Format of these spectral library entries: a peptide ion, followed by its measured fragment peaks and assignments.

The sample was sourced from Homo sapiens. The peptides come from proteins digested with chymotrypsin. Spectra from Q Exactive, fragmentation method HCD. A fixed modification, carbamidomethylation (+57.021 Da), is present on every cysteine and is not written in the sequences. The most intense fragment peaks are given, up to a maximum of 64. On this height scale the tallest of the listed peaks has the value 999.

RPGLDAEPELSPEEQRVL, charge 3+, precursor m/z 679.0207
120.081 76
129.102 255
132.102 38 y1
136.076 51
165.055 35
166.086 89
173.128 56
182.081 154
199.108 70
200.139 31
201.123 63
209.092 47
226.119 57
227.102 146
229.119 42
242.150 83
263.139 73
270.145 27
279.134 999
325.187 91
390.166 30
394.208 50
418.717 29 b8^2
427.221 34 y7-NH3^2
435.738 283 y7^2
479.255 58 y8^2
483.239 42 b9^2
493.277 83
515.330 52 y4
539.294 32 b5
539.782 40 b10^2
580.307 38
583.796 31
610.329 35 b6
629.715 32
635.715 40
644.372 79 y5
683.373 54
711.378 31 a7
734.383 44
736.344 30
739.373 296 b7
752.391 75
773.415 83 y6
782.441 27
796.961 39
832.479 101
833.458 29
841.498 29
851.462 130
870.467 407 y7
896.534 32
911.491 39
950.539 57
957.501 162 y8
965.466 263 b9
1035.502 34
1062.571 31
1070.586 44 y9
1078.559 51 b10
1079.568 106
1080.598 133
1147.566 34 b11-H2O
1165.578 84 b11
Match confidence: confident, 99%

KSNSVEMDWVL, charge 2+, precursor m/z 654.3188
120.081 130
129.102 153
130.065 567
132.080 37
132.102 181 y1
133.061 145
136.075 33
159.092 993 imm(W)
166.087 95
185.165 50
187.087 119
188.071 86
205.097 45
213.159 44 y2-H2O
228.134 51
229.117 63 int VE
231.170 275 y2
246.145 162
247.075 57 int MD
254.149 59
258.162 59
274.118 49 int DW-CO
284.103 44
302.114 117 int DW
325.186 48
369.236 71
418.770 44
424.254 34
433.155 39 int MDW
447.281 224
482.800 115
498.264 58 b5-H2O
516.279 135 b5
516.727 47
525.238 81
539.234 66 b9^2
562.199 36 int EMDW
580.310 80
612.419 72
627.311 35 b6-H2O
639.887 62
640.414 272
645.319 170 b6
776.359 162 b7
786.380 40
836.533 83
873.372 82 b8-H2O
874.359 49 b8-NH3
891.387 999 b8
893.559 115
936.596 49
945.434 34
960.409 110
964.593 486
1033.471 33
1035.665 231
1047.473 147
1049.474 114 a9
1059.458 119 b9-H2O
1060.448 125 b9-NH3
1063.663 473
1077.465 878 b9
1176.533 86 b10
1176.755 40
Match confidence: confident, 99%

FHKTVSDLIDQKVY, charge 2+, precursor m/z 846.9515
129.102 506
166.061 113
183.149 38
239.150 94
240.134 146
244.092 91 int DQ
257.139 169 a2
257.162 62 int QK
266.161 80 int HK
268.108 207
281.150 40 y2
285.134 999 b2
355.161 88
356.229 74 int QKV
372.188 89 int DQK
409.244 133 y3
413.229 171 b3
464.748 41 b8^2
471.257 90 int DQKV
496.268 40 b4-H2O
514.277 120 b4
519.293 46 y4-H2O
520.277 57 y4-NH3
521.288 47 b9^2
537.303 112 y4
578.804 96 b10^2
587.318 48
595.334 79 b5-H2O
613.345 118 b5
642.831 78 b11^2
652.329 99 y5
682.880 64
698.365 52 b12-NH3^2
700.378 43 b6
704.886 44 y12^2
706.880 234 b12^2
738.897 62
742.416 76
747.409 146 y6-H2O
756.414 449 b13^2
757.447 58
773.418 66 y13^2
815.404 100 b7
829.440 46
837.946 61 prec-H2O^2
872.469 93
878.499 56 y7
899.483 81
928.488 130 b8
998.554 52
1000.534 60
1023.568 43 b9-H2O
1041.573 241 b9
1080.556 84 y9
1081.579 71
1099.600 131
1128.626 77
1156.599 248 b10
1179.618 57 y10
1209.681 74
1227.695 127
1280.674 160 y11
1284.657 200 b11
1408.767 246 y12
Match confidence: confident, 99%

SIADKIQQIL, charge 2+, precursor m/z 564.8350
120.081 125
129.102 71
132.102 76 y1
136.076 43
159.092 25
166.086 82
173.128 999 a2
199.144 24
201.123 471 b2
217.133 82
224.103 47
226.118 25
242.149 27 int IQ
244.129 22 int DK
245.129 58
245.186 103 y2
252.098 27
257.124 24 int QQ
263.139 40
265.153 36
270.108 29
272.160 31 b3
286.140 30
300.191 156
315.166 22 int ADK
316.166 39
355.233 31 y3-H2O
370.206 38 b7-NH3^2
387.229 23
418.723 31
428.251 37 int IADK
433.738 22 b8-H2O^2
442.745 27 b8^2
483.294 25 y4-H2O
539.282 22
556.309 63
573.337 30
575.793 28
592.264 25
602.329 30
610.356 22 b6-H2O
624.318 62
628.362 49 b6
638.319 42
656.374 35
666.356 23
667.339 63
684.367 204
697.342 49
697.854 31
705.347 30
739.395 37 b7-NH3
752.431 35
756.424 79 b7
769.456 53
780.427 36
797.452 131
836.440 94
857.507 32 y7
866.466 22 b8-H2O
867.464 52 b8-NH3
884.484 225 b8
911.514 52 y8-NH3
928.547 190 y8
Match confidence: confident, 99%

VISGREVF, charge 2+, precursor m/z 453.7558
120.081 99 imm(F)
129.102 69
132.102 25
136.076 23
143.081 17
159.076 13
166.086 85 y1
173.128 13 int IS-CO
182.081 12
185.165 543 a2
188.070 11
196.145 11
197.128 13
201.123 13 int IS
207.113 21
209.103 12
213.159 101 b2
215.139 15
263.139 11
264.174 12
284.135 12
288.202 14
301.161 21 int SGR
336.687 12
348.640 12
349.142 13
357.218 10
379.737 17
413.178 33
430.205 23 int SGRE
501.279 23
512.245 13
523.307 10
529.272 45
532.311 11
546.814 14
547.279 22
575.321 13
607.320 50 y5
640.346 10
640.844 18
642.357 33 b6
672.371 16
676.335 17 y6-H2O
694.351 999 y6
696.887 17
697.392 18
704.334 18
713.432 19 a7
741.419 15 b7
789.426 15 y7-H2O
807.434 124 y7
Match confidence: confident, 99%

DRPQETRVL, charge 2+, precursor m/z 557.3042
120.083 42
129.094 32
129.104 331
132.104 44 y1
133.063 22
136.078 52
156.079 27
166.086 35
182.081 32
185.095 42
213.089 24
216.134 95
217.081 26
222.126 25
226.118 34 int PQ
231.170 36 y2
239.150 200
240.134 125
241.129 34
255.108 262 b2-NH3
272.135 186 b2
274.141 23
314.221 23
372.226 24
401.252 26
411.234 22
413.225 27 y7-NH3^2
421.740 200 y7^2
424.704 63
429.220 65
433.711 29 b7-NH3^2
442.222 173 b7^2
443.248 94
451.228 51
470.266 22
477.763 33
484.227 32
488.319 223 y4
491.280 53 y8-NH3^2
491.760 48 b8^2
499.790 999 y8^2
500.762 462
504.791 41
526.798 33
527.292 24
527.781 26
534.805 25
535.297 67
540.285 28
548.296 126 prec-H2O^2
548.790 212 prec-NH3^2
598.293 42 a5
617.366 36 y5
626.288 162 b5
648.366 40
683.896 44
697.898 30
745.409 22
760.370 35
842.472 418 y7
857.426 413
866.410 76 b7-NH3
870.373 23
965.472 38 b8-NH3
Match confidence: confident, 99%